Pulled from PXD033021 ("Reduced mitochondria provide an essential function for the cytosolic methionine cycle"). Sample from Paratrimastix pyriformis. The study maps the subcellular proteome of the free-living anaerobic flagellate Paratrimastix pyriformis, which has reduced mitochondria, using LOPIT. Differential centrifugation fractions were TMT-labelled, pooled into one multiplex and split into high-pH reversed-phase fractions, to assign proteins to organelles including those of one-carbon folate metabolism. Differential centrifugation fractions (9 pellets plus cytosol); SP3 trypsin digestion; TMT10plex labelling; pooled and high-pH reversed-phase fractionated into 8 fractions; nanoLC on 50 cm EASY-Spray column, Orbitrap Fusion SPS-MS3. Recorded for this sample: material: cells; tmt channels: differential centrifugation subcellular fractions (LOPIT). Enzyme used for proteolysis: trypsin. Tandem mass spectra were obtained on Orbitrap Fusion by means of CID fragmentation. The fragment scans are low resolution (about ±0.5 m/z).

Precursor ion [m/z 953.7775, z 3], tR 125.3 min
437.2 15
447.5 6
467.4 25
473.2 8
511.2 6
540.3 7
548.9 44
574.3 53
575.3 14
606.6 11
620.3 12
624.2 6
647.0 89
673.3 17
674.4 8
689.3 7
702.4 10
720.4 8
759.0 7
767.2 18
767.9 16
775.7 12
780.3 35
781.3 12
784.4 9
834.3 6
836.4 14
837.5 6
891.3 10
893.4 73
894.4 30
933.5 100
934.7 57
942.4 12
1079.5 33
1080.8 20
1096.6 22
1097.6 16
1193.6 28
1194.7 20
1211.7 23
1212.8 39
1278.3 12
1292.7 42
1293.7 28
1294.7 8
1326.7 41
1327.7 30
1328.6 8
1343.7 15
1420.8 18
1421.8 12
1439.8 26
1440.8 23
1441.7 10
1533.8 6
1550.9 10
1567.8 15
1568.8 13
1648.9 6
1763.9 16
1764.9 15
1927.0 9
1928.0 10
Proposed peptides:
#1 (+229.16)-ENFC(+57.02)IGENVQLDDYPYVHMMR (99%)
Molecular formula: C122[13C]4H188N31[15N]O38S3; Theoretical neutral mass: 2858.3029 Da; Mass error: +2.7 ppm; Intensity explained: 83%; Backbone bonds with an ion: 16 of 20; Protein's organism: Paratrimastix pyriformis
Interpreted peaks:
437.2: y3 +MMR
574.3: y4 +H
673.3: y5 +V
836.4: y6 +Y
933.5: y7 +P
467.4: y7(2+)
1096.6: y8 +Y
548.9: y8(2+)
1211.7: y9 +D
606.6: y9(2+)
1326.7: y10 +D
1439.8: y11 +L
720.4: y11(2+)
1567.8: y12 +Q
784.4: y12(2+)
891.3: y14(2+) +NV
473.2: b2 +(+229.16)-EN
620.3: b3 +F
780.3: b4 +C(+57.02)
893.4: b5 +I
447.5: b5(2+)
1079.5: b7 +GE
1193.6: b8 +N
1292.7: b9 +V
647.0: b9(2+)
1420.8: b10 +Q
1533.8: b11 +L
1648.9: b12 +D
1763.9: b13 +D
1927.0: b14 +Y
575.3: y4 M+1
674.4: y5 M+1
781.3: b4 M+1
837.5: y6 M+1
894.4: b5 M+1
934.7: y7 M+1
1097.6: y8 M+1
1194.7: b8 M+1
1293.7: b9 M+1
1327.7: y10 M+1
1421.8: b10 M+1
1440.8: y11 M+1
1568.8: y12 M+1
1764.9: b13 M+1
1928.0: b14 M+1